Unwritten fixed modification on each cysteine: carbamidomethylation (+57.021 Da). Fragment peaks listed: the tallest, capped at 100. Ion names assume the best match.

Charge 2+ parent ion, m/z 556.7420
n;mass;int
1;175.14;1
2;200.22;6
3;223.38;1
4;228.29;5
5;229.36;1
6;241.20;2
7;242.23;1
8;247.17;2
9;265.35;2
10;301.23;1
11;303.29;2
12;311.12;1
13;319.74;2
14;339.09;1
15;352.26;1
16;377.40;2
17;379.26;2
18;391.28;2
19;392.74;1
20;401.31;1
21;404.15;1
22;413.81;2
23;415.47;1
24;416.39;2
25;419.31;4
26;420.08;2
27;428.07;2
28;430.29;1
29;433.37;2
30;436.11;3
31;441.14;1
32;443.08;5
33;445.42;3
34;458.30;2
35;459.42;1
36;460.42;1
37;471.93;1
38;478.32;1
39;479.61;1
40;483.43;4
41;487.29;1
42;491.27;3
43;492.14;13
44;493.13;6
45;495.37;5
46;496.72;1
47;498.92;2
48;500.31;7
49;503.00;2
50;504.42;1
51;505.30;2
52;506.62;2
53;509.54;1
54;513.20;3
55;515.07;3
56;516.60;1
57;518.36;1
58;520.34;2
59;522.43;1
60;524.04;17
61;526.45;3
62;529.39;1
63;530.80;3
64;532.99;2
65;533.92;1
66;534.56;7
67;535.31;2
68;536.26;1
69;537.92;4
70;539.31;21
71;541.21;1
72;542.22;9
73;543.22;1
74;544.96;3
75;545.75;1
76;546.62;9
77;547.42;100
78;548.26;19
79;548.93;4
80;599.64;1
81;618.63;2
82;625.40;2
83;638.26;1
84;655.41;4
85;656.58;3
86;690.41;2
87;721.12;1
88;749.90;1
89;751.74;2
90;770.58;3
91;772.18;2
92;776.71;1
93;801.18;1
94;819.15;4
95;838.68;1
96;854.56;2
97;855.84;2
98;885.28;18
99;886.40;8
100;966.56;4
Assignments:
  495.37 y4
  655.41 y5 +C
  770.58 y6 +D
  885.28 y7 +D
  228.29 b2 +NI
  966.56 b8
  200.22 a2
  547.42 precursor-H2O++
  886.40 y7 13C
Interpretation: NIDDCPNHK
Probability: 0.90
Mods: only the fixed ones | Chemical formula: C44H69N15O17S | Monoisotopic mass: 1111.4717 Da | Precursor error: -2.0 ppm | Bond coverage: 5 of 8 | Protein match: Neurogenic locus notch homolog protein 2 (Notch2, O35516) | Measured neutral mass: 1111.469 Da

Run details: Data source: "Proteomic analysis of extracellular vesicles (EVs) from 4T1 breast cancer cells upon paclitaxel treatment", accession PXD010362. Derived from Mus musculus. Sample conditions: strain: 4T1; material: extracellular vesicles; treatment: paclitaxel; time: 72 h; medium: EV-depleted medium with 5% FBS. The instrument used was LTQ Orbitrap Elite. Expect fragment mass errors of up to 0.5 m/z.